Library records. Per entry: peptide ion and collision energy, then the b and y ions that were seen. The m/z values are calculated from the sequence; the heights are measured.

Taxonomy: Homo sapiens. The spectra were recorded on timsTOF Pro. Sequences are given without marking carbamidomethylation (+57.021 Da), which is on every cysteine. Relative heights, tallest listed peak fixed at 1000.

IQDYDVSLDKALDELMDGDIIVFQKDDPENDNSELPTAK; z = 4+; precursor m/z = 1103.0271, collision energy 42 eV
mass=242.150, height=336 <b2>; mass=416.250, height=547 <y4>; mass=635.267, height=328 <b5>; mass=734.336, height=503 <b6>
mass=803.386, height=745 <b14^2>; mass=821.368, height=503 <b7>; mass=859.452, height=496 <y8>; mass=859.928, height=445 <b15^2>
mass=925.448, height=1000 <b16^2>; mass=974.450, height=599 <y17^2>; mass=982.961, height=511 <b17^2>; mass=1023.984, height=73 <y18^2>
mass=1080.526, height=460 <y19^2>; mass=1088.522, height=569 <y10>; mass=1125.528, height=496 <b20^2>; mass=1137.068, height=649 <y20^2>
mass=1182.070, height=621 <b21^2>; mass=1223.093, height=489 <y22^2>; mass=1280.606, height=985 <y23^2>; mass=1346.126, height=482 <y24^2>

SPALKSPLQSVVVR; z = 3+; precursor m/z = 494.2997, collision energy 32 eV
mass=369.213, height=1000 <b4>; mass=472.324, height=386 <y4>; mass=559.356, height=840 <y5>; mass=584.340, height=76 <b6>
mass=687.415, height=395 <y6>; mass=794.477, height=235 <b8>; mass=800.499, height=412 <y7>; mass=897.552, height=605 <y8>

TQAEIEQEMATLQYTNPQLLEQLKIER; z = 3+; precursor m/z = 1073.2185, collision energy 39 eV
mass=230.114, height=1000 <b2>; mass=430.193, height=545 <b4>; mass=543.277, height=424 <b5>; mass=672.320, height=742 <b6>
mass=683.906, height=523 <y11^2>; mass=791.452, height=68 <y13^2>; mass=800.378, height=659 <b7>; mass=937.013, height=258 <y15^2>
mass=1145.117, height=599 <y19^2>; mass=1273.668, height=333 <y21^2>; mass=1394.731, height=341 <y23^2>

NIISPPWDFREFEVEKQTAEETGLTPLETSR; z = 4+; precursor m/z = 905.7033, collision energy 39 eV
mass=228.134, height=679 <b2>; mass=341.218, height=771 <b3>; mass=351.693, height=1000 <y6^2>; mass=428.250, height=449 <b4>
mass=492.241, height=605 <y4>; mass=602.314, height=193 <y11^2>; mass=702.354, height=651 <y13^2>; mass=702.378, height=890 <y6>
mass=803.426, height=651 <y7>; mass=973.531, height=771 <y9>; mass=1074.579, height=431 <y10>; mass=1332.664, height=642 <y12>
mass=1504.749, height=83 <y14>

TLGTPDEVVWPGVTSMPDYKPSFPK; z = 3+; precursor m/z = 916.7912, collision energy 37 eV
mass=215.139, height=713 <b2>; mass=373.208, height=1000 <b4>; mass=539.782, height=496 <y9^2>; mass=575.319, height=527 <y5>
mass=585.288, height=612 <b6>; mass=703.414, height=171 <y6>; mass=748.876, height=450 <y13^2>; mass=825.913, height=736 <y15^2>
mass=918.953, height=411 <y16^2>; mass=968.487, height=403 <y17^2>; mass=1078.557, height=411 <y9>; mass=1098.547, height=349 <b10>
mass=1140.056, height=574 <y20^2>; mass=1179.570, height=202 <b22^2>; mass=1188.583, height=574 <y21^2>; mass=1267.617, height=582 <y23^2>
mass=1496.745, height=318 <y13>

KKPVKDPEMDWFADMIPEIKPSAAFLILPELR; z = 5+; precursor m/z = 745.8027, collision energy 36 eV
mass=417.246, height=72 <y3>; mass=514.298, height=721 <y4>; mass=627.382, height=1000 <y5>; mass=677.845, height=214 <b11^2>
mass=727.940, height=188 <y13^2>; mass=740.466, height=254 <y6>; mass=786.898, height=373 <b13^2>; mass=793.493, height=130 <b7>
mass=844.411, height=283 <b14^2>; mass=853.551, height=120 <y7>; mass=897.530, height=268 <y16^2>; mass=909.931, height=359 <b15^2>
mass=966.473, height=254 <b16^2>; mass=1015.000, height=257 <b17^2>; mass=1053.576, height=33 <b9>; mass=1168.603, height=149 <b10>
mass=1200.110, height=293 <b20^2>; mass=1229.725, height=36 <y11>; mass=1326.778, height=312 <y12>; mass=1363.190, height=33 <b24^2>
mass=1515.279, height=33 <y26^2>; mass=1636.840, height=33 <y28^2>

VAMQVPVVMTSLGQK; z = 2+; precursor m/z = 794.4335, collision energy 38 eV
mass=430.212, height=1000 <b4>; mass=529.280, height=891 <b5>; mass=532.309, height=719 <y5>; mass=633.357, height=575 <y6>
mass=764.397, height=534 <y7>; mass=824.470, height=500 <b8>; mass=863.466, height=609 <y8>; mass=962.534, height=349 <y9>
mass=1056.558, height=185 <b10>; mass=1059.587, height=665 <y10>; mass=1158.655, height=247 <y11>

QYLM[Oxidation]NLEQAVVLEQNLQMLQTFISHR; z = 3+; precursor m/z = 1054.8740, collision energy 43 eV
mass=399.210, height=417 <y3>; mass=405.213, height=940 <b3>; mass=501.280, height=810 <y8^2>; mass=552.249, height=512 <b4>
mass=659.362, height=858 <y5>; mass=760.410, height=893 <y6>; mass=872.944, height=1000 <y14^2>; mass=888.469, height=572 <y7>
mass=1107.514, height=619 <b9>; mass=1128.102, height=846 <y19^2>; mass=1192.623, height=964 <y20^2>; mass=1305.651, height=798 <b11>
mass=1373.736, height=548 <y11>; mass=1436.246, height=119 <y24^2>

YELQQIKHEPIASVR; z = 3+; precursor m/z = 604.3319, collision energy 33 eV
mass=432.257, height=632 <y4>; mass=545.341, height=692 <y5>; mass=639.370, height=1000 <y11^2>; mass=642.393, height=376 <y6>
mass=771.436, height=872 <y7>; mass=908.495, height=778 <y8>; mass=1036.590, height=282 <y9>; mass=1169.595, height=376 <b9>